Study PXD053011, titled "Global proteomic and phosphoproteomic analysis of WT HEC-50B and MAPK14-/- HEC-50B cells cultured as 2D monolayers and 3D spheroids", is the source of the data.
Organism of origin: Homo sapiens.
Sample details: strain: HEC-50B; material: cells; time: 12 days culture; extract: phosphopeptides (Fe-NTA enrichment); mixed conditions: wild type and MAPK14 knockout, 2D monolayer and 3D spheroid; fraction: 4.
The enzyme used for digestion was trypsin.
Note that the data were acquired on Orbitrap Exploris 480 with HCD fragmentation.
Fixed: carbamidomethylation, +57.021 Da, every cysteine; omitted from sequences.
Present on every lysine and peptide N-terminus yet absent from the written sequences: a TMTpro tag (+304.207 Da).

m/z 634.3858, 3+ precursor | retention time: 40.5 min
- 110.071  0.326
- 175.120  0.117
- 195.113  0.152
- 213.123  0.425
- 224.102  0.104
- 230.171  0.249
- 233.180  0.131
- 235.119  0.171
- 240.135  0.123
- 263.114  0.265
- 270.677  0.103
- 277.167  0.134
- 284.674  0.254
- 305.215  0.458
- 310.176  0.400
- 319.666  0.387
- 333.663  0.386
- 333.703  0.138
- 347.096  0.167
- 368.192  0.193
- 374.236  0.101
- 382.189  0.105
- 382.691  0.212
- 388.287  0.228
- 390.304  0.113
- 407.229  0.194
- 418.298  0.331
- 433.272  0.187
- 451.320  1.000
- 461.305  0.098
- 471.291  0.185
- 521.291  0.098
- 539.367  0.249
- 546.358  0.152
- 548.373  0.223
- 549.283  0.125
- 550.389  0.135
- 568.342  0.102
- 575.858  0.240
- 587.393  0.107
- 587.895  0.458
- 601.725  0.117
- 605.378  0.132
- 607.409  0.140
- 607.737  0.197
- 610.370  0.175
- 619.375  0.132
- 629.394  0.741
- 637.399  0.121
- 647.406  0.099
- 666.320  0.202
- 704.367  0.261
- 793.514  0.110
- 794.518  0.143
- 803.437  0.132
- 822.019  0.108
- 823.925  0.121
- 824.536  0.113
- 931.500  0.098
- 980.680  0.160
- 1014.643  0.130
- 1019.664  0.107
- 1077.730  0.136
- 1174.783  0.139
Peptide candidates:
#1 IQT[+79.9663]PPPKK 99%
PTMs: phosphorylation on T3; Error: -0.7 ppm; Share of listed intensity explained: 31%; Bond coverage: 6 of 7; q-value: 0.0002; Protein: Protein PRRC2A (PRRC2A, P48634); Species: Homo sapiens; Neutral mass: 1900.136 Da; Stretches of unproven order: P6-K7
Peak labels: {"451.320": "y1", "980.680": "y3", "1077.730": "y4", "539.367": "y4^2+", "1174.783": "y5", "587.895": "y5^2+", "418.298": "b1", "546.358": "b2", "629.394": "b3-H3PO4", "390.304": "a1", "601.725": "parent-H3PO4^3+", "305.215": "tag ion"}